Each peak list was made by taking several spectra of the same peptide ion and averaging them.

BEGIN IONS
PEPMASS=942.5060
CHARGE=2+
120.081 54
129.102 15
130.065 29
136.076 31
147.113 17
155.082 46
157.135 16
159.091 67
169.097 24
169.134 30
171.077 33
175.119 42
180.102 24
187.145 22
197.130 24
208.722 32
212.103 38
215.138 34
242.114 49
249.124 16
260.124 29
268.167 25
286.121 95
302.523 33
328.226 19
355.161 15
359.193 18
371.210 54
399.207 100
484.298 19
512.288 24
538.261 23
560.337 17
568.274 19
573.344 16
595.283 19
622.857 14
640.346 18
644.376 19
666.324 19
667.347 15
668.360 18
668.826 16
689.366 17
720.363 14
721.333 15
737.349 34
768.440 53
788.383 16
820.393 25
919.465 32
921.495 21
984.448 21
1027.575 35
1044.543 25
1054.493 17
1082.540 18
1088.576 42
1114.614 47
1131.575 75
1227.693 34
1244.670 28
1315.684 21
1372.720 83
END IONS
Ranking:
#1 PGMLIGALSFEPLSGPAAR (confident, 99%)
Formula: C85H138N22O24S
Share of listed intensity explained: 40%
Residues whose order the peaks leave open: P1-G2, F10-E11, P12-A18
Fragment annotation: 175.119 [y1+]; 768.440 [y8+]; 1044.543 [y10+]; 1131.575 [y11+]; 1244.670 [y12+]; 1315.684 [y13+]; 1372.720 [y14+]; 155.082 [b2+]; 286.121 [b3+]; 399.207 [b4+]; 512.288 [b5+]; 640.346 [b7+]; 371.210 [a4+]; 484.298 [a5+]; 242.114 [int(SGP)]; 120.081 [imm(F)]

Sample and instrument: Source species: Escherichia coli. Fragmentation was carried out by HCD.